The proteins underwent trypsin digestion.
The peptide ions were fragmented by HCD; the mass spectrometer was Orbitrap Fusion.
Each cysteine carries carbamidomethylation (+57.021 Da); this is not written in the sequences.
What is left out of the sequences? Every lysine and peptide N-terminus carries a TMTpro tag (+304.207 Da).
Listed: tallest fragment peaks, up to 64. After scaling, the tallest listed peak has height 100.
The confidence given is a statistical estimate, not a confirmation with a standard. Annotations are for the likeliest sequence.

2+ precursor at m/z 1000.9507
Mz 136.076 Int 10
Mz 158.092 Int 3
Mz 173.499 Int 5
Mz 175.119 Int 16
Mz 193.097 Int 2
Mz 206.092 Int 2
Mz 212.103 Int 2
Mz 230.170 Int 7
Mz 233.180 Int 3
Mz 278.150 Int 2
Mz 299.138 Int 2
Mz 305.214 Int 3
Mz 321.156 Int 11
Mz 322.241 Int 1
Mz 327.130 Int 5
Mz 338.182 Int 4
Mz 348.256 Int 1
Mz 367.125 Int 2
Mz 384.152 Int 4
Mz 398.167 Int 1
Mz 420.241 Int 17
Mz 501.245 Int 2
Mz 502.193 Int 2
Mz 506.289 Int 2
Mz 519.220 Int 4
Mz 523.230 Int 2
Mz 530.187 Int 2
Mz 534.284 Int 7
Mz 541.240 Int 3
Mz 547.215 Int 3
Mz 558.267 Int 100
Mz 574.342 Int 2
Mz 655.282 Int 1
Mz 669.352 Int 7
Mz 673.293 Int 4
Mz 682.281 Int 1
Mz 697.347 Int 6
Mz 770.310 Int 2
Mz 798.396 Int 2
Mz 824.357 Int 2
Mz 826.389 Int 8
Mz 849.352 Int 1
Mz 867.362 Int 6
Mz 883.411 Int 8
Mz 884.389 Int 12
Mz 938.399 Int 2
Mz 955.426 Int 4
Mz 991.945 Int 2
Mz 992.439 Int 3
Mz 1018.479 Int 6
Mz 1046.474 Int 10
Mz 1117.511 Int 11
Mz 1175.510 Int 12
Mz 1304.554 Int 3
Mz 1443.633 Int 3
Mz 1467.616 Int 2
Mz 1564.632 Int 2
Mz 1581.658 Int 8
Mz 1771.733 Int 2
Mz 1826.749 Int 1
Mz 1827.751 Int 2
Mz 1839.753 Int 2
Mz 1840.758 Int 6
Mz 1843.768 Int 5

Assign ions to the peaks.
imm. Y (136.076) | y1-NH3 (158.092) | y1 (175.119) | PN internal (212.103) | cleaved tag (305.214) | y2-NH3 (321.156) | PND internal (327.130) | y2 (338.182) | GYY internal (384.152) | APND internal (398.167) | b1 (420.241) | y3 (501.245) | a2 (506.289) | b2 (534.284) | y4-NH3 (541.240) | PNDGY internal (547.215) | y4 (558.267) | y5-H2O (655.282) | a3 (669.352) | y5 (673.293) | b3 (697.347) | y6-NH3 (770.310) | a4 (798.396) | b4 (826.389) | y7-NH3 (867.362) | b5 (883.411) | y7 (884.389) | y8-NH3 (938.399) | y8 (955.426) | precursor-H2O²⁺ (991.945) | precursor-NH3²⁺ (992.439) | a6 (1018.479) | b6 (1046.474) | b7 (1117.511) | y10 (1175.510) | y11 (1304.554) | b10 (1443.633) | y12 (1467.616) | y13-NH3 (1564.632) | y13 (1581.658)

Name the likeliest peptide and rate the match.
{"DNYEGYAPNDGYYR": "high, 99%"}

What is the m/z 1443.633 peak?
The peak at m/z 1443.633 is the ion b10, which here means the first 10 residues (DNYEGYAPND), charge 1+.

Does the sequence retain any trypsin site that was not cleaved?
None.

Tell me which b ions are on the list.
b1, b2, b3, b4, b5, b6, b7 and b10.